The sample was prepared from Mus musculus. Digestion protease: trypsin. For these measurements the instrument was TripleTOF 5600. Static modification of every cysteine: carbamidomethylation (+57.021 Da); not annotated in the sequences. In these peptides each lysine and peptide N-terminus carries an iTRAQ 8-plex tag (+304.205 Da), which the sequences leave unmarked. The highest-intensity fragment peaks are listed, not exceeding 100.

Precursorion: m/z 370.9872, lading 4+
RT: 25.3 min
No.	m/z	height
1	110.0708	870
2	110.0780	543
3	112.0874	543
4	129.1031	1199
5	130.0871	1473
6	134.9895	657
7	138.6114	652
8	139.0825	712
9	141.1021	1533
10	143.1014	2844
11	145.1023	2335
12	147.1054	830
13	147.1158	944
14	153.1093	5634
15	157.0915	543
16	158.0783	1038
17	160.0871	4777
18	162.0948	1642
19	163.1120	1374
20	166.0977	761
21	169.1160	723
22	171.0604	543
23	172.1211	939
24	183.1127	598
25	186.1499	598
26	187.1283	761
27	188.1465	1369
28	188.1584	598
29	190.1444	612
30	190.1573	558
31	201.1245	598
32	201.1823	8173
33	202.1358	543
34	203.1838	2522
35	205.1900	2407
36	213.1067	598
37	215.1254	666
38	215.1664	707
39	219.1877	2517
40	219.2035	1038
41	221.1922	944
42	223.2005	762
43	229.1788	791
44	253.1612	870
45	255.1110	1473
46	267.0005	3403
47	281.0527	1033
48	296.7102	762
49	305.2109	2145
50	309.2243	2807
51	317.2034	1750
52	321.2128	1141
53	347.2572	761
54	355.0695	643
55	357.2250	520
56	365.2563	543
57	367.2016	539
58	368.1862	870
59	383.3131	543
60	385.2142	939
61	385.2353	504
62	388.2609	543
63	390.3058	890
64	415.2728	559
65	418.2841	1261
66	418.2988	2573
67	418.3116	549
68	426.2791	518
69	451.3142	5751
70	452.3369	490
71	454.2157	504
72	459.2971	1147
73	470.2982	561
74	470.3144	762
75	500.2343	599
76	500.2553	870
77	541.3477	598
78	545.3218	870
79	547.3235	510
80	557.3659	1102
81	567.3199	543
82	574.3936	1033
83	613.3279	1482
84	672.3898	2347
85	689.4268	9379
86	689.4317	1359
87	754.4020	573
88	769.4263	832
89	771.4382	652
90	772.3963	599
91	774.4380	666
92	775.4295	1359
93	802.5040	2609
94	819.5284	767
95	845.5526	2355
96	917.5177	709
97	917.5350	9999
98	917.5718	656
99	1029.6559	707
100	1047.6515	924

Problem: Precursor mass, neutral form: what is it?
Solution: 1479.920 Da, which is the difference m/z − 1.00728 multiplied by 4.

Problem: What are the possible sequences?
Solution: IRDIDLK
Chance of being right: 98%
Close rivals: none close

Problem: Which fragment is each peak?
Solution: 451.3142: y(1)+ | 418.2988: b(1)+ | 574.3936: b(2)+ | 689.4268: b(3)+ | 802.5040: b(4)+ | 917.5350: b(5)+ | 557.3659: b(2)-NH3+ | 672.3898: b(3)-NH3+ | 390.3058: a(1)+ | 112.0874: immonium R-NH3 | 305.2109: cleaved tag

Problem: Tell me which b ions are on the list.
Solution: b1, b2, b3, b4 and b5.